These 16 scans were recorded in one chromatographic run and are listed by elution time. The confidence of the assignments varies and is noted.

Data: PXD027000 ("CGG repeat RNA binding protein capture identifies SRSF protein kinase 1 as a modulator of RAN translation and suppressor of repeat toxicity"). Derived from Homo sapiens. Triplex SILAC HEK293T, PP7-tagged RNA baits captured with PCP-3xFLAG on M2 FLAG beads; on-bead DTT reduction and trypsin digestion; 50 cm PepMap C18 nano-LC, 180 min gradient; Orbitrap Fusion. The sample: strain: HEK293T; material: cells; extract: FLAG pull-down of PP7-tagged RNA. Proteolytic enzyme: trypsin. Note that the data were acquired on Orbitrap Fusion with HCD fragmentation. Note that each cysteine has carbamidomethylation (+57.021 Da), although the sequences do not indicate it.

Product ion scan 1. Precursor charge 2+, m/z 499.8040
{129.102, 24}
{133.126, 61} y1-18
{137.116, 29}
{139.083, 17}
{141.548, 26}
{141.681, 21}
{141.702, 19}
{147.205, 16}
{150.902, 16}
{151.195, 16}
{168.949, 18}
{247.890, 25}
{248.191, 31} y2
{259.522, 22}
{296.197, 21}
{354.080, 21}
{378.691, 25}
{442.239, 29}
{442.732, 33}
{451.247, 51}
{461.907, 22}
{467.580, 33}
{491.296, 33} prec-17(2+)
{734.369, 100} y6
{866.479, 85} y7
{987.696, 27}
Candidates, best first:
1. K[Label:2H(4)]K[Label:2H(4)]EENNPK[Label:2H(4)] (0.70)

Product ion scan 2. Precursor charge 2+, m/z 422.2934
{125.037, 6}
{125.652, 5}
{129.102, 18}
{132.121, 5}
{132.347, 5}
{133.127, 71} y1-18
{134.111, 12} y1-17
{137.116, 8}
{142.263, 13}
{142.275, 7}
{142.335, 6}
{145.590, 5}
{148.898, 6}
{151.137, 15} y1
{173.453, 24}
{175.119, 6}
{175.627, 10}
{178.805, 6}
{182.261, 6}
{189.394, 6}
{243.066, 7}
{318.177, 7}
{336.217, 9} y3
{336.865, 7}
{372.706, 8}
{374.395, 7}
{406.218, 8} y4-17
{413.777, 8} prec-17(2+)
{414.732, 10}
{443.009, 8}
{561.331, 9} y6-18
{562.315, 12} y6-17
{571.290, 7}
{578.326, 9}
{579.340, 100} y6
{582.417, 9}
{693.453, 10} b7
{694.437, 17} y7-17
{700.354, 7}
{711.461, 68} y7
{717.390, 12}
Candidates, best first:
1. K[Label:2H(4)]K[Label:2H(4)]GVSGQK[Label:2H(4)] (0.99)

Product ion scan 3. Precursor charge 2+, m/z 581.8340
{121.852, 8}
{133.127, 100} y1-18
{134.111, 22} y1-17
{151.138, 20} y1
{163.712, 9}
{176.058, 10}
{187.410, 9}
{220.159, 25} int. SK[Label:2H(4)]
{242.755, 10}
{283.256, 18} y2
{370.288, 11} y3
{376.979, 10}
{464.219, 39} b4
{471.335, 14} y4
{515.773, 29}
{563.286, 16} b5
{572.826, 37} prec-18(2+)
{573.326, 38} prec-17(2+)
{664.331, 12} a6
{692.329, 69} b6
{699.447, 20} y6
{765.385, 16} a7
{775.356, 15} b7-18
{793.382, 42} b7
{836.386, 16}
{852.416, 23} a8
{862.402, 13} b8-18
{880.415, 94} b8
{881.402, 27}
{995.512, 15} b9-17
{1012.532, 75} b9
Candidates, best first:
1. R[Label:13C(6)]GEDVETSK[Label:2H(4)]K[Label:2H(4)] (0.99)

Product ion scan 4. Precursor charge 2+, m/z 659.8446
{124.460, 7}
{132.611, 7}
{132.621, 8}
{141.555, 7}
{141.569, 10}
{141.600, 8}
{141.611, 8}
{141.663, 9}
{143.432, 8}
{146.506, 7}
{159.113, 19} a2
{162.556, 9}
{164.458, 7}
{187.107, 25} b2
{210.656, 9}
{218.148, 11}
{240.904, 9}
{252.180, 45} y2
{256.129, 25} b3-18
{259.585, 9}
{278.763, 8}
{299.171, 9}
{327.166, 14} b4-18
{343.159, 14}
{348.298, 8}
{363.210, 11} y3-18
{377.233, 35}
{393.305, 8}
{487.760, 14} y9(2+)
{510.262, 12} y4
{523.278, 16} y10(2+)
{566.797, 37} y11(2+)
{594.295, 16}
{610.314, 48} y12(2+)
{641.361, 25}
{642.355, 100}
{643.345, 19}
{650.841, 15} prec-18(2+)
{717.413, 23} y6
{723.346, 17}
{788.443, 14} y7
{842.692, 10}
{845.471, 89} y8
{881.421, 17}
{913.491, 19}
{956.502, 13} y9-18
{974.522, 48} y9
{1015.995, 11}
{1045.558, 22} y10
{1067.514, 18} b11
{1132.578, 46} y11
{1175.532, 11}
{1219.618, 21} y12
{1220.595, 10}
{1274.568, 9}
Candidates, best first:
1. VSSAEGAAK[Label:13C(6)15N(2)]EEPK[Label:13C(6)15N(2)] (0.99)

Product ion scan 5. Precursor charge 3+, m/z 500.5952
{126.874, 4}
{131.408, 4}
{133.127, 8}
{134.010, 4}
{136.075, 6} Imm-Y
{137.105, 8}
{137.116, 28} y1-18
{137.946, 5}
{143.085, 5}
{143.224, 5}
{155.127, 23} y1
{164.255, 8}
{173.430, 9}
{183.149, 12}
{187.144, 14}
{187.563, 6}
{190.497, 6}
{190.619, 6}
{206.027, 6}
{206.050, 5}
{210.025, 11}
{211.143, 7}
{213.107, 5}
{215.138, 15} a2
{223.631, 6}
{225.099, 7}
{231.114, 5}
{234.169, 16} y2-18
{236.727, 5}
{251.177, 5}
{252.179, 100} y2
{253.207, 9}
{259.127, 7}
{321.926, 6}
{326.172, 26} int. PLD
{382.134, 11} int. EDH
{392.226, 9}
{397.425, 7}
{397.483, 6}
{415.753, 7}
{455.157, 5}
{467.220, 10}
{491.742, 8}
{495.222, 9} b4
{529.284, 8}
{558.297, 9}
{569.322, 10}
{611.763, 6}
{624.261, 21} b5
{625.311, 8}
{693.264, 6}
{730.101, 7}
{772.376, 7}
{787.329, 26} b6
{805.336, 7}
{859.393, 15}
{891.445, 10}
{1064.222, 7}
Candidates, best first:
1. LEDHEYK[Label:13C(6)15N(2)]PLDPK[Label:13C(6)15N(2)] (0.70)

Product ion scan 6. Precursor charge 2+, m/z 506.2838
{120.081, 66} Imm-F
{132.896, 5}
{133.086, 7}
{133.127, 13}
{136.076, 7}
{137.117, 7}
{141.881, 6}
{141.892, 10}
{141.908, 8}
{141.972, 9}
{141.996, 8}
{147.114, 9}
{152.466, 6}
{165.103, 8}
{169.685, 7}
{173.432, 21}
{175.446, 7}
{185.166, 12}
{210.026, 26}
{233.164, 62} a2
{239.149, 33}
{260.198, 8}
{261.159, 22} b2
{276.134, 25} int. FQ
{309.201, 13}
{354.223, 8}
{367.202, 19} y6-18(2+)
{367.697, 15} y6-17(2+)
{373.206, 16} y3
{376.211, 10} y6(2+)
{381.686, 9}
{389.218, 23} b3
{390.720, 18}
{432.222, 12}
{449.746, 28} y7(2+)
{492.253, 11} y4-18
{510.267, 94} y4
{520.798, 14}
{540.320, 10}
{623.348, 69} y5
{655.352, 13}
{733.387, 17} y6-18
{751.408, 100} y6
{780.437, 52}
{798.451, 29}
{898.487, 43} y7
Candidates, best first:
1. IFQIHTSR[Label:13C(6)15N(4)] (0.99)

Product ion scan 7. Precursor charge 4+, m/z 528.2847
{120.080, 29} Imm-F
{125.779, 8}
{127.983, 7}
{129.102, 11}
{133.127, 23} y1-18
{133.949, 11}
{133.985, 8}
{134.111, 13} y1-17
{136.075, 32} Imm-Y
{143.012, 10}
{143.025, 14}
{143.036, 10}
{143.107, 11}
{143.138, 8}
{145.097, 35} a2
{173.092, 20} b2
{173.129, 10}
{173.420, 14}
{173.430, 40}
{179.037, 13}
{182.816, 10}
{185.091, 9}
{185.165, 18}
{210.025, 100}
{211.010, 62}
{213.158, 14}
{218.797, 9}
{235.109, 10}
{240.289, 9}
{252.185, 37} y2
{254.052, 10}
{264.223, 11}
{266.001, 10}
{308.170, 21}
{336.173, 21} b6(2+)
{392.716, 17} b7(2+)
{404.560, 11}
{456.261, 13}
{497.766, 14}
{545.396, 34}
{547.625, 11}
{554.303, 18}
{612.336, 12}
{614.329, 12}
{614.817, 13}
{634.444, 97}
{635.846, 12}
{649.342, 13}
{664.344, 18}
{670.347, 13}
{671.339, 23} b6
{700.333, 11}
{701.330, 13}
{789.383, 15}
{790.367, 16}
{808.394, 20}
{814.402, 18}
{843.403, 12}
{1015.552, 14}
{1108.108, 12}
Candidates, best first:
1. TANK[Label:2H(4)]DHLVTAYNHLFETK[Label:2H(4)] (0.65)

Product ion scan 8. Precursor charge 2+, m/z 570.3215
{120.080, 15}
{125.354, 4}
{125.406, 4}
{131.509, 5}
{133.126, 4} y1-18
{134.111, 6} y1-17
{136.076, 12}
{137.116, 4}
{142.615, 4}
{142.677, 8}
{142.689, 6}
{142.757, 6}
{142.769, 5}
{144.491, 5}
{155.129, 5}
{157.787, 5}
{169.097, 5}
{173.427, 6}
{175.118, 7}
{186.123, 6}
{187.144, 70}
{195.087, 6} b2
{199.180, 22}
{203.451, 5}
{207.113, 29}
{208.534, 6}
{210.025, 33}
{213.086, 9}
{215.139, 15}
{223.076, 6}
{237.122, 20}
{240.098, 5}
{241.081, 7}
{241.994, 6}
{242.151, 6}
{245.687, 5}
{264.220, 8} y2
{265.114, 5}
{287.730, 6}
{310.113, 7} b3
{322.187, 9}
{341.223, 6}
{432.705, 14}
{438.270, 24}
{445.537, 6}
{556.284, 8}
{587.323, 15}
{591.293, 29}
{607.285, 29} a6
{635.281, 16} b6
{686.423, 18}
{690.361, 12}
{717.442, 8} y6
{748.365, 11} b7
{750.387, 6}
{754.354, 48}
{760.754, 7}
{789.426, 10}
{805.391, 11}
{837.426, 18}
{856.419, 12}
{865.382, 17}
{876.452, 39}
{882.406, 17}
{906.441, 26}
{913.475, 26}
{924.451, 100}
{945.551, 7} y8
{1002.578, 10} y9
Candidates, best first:
1. HGDLPDIQIK[Label:2H(4)] (0.85)

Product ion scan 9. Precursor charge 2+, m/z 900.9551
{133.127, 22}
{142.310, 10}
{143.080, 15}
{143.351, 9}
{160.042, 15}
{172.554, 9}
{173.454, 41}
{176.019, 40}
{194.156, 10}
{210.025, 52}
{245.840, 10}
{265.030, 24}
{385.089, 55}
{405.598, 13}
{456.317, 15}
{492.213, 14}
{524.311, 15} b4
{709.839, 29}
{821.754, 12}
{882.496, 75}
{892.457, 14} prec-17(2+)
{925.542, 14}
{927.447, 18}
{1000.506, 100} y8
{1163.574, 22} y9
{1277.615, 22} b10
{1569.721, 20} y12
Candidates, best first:
1. K[Label:2H(4)]VYENYPTYDLTER[Label:13C(6)] (0.90)

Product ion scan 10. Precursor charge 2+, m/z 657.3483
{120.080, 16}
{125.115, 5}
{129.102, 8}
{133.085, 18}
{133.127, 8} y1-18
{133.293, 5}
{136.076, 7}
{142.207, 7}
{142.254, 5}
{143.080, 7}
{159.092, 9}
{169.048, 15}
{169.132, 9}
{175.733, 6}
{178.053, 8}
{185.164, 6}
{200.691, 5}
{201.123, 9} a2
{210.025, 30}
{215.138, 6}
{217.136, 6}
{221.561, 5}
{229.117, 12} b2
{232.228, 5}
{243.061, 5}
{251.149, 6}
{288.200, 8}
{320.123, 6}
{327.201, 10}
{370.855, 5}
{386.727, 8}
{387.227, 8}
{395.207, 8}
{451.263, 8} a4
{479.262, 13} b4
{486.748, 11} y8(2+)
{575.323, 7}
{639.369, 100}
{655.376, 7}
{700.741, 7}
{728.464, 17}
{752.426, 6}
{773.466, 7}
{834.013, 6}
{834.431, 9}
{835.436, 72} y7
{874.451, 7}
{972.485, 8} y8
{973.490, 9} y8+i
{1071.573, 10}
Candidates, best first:
1. DLLHPSLEEEK[Label:2H(4)] (0.40)

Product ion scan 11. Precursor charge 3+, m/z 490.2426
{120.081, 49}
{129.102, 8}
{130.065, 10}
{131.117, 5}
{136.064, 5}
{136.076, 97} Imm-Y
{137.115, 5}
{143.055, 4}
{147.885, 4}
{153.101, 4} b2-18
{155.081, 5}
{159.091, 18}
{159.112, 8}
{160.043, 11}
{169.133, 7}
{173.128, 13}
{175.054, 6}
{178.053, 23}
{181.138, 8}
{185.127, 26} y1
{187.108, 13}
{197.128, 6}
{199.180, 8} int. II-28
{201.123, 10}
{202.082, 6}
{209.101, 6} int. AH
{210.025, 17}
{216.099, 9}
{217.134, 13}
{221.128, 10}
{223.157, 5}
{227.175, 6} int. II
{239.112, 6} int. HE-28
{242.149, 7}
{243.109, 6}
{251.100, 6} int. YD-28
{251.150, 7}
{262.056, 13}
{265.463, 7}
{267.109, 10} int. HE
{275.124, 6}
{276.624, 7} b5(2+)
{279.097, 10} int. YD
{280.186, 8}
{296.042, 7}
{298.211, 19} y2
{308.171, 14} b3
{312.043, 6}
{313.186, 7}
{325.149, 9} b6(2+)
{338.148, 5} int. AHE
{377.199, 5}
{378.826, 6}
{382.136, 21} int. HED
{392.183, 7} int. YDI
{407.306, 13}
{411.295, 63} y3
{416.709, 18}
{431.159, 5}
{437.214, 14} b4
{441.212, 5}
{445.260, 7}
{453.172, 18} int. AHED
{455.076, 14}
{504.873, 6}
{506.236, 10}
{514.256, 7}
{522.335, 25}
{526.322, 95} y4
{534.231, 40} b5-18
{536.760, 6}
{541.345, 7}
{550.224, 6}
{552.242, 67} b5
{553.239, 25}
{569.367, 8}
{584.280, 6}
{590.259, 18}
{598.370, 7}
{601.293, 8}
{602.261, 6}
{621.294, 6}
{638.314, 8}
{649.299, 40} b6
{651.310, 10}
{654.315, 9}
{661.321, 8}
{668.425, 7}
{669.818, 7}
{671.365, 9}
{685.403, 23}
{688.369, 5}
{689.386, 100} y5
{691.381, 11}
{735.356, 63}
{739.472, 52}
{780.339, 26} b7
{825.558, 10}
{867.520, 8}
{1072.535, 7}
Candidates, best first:
1. VAHEDPMYDIIR[Label:13C(6)15N(4)] (0.99)

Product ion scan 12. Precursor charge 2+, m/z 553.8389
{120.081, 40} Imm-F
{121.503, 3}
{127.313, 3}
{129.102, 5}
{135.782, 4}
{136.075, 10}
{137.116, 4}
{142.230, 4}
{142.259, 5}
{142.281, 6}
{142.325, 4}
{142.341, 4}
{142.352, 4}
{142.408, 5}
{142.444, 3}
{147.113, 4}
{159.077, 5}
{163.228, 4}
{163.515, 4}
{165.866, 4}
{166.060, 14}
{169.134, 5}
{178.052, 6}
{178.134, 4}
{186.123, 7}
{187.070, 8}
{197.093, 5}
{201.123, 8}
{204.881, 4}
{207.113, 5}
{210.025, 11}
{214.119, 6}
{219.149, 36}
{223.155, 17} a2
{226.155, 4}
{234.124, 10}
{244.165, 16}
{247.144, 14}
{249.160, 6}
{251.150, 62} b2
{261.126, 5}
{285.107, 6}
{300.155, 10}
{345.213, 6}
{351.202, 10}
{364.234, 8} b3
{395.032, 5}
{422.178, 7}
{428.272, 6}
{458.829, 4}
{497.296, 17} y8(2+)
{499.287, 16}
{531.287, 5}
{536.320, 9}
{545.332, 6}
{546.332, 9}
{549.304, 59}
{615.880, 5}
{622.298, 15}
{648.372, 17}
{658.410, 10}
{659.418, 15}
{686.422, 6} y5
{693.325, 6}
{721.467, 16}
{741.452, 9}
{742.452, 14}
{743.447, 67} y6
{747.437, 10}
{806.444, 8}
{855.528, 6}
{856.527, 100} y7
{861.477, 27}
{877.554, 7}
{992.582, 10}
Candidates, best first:
1. LHLGFIQIR[Label:13C(6)15N(4)] (0.98)

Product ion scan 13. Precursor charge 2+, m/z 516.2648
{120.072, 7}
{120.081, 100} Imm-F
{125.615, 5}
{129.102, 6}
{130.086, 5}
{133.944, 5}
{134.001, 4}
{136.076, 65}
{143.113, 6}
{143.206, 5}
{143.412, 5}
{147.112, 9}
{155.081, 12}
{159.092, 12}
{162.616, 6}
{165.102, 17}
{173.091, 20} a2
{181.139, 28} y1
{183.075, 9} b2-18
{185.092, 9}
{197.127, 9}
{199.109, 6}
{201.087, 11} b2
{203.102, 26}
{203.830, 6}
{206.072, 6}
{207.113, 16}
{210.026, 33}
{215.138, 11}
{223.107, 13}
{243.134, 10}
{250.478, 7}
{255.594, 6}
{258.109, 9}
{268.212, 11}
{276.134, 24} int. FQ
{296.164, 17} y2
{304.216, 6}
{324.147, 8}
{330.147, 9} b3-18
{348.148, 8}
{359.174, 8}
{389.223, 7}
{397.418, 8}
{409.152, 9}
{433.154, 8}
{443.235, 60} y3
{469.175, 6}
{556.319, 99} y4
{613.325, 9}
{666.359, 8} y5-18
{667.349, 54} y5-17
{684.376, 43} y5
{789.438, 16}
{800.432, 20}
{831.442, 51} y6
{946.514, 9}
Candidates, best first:
1. EAFQLFDR[Label:13C(6)] (0.99)

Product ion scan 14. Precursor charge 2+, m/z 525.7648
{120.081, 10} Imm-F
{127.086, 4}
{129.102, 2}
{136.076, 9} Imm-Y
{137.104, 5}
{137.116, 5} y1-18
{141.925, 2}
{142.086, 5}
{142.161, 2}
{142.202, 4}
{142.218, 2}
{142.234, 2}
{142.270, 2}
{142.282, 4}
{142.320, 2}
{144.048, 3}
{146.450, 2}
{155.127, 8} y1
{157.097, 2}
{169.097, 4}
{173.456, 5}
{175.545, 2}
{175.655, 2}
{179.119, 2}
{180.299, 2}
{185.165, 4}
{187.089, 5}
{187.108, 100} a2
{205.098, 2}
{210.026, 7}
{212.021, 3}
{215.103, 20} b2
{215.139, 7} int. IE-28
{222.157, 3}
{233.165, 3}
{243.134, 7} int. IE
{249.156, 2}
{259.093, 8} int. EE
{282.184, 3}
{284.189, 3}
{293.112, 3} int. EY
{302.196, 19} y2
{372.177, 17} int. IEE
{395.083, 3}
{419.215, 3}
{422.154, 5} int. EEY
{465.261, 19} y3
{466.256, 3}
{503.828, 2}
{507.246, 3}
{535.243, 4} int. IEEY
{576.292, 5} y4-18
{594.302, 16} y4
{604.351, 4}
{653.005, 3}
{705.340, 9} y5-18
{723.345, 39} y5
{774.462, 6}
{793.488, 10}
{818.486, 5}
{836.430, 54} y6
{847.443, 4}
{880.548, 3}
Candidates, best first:
1. DVIEEYFK[Label:13C(6)15N(2)] (0.99)

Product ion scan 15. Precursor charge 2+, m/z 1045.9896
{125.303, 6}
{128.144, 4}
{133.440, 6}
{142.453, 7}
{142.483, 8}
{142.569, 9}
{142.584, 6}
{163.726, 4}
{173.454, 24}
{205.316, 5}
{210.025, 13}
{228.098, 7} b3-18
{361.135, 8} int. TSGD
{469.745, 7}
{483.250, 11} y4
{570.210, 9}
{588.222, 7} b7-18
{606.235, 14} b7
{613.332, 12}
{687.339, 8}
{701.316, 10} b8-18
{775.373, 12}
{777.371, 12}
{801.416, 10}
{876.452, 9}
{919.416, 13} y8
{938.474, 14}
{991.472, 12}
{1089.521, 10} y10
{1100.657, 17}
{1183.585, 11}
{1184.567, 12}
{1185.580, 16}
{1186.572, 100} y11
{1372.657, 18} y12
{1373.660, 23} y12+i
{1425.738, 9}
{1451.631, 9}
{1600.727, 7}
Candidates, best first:
1. SSATSGDIWPGLSAYDNSPR[Label:13C(6)15N(4)] (0.90)

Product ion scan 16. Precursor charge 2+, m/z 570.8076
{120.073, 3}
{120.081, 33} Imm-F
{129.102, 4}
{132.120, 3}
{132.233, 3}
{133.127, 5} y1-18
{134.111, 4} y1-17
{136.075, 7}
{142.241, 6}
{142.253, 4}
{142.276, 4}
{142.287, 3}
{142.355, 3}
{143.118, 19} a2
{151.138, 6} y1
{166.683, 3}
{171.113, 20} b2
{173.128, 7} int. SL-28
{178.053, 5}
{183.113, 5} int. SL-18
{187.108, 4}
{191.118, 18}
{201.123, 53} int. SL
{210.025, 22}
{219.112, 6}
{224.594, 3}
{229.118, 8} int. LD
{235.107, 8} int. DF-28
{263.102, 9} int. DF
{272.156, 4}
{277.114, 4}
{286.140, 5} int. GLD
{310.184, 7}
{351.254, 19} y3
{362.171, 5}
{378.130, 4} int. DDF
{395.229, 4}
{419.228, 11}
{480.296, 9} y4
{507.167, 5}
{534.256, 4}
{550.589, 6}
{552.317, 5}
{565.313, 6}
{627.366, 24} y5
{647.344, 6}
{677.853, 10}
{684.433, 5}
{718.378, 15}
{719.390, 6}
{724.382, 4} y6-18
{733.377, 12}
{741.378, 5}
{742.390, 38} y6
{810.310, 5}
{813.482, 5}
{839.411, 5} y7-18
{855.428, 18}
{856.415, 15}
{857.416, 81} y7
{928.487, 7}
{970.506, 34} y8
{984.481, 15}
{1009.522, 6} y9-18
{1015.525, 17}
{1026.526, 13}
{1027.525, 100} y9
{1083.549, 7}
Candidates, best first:
1. LGLDDFESLK[Label:2H(4)] (0.99)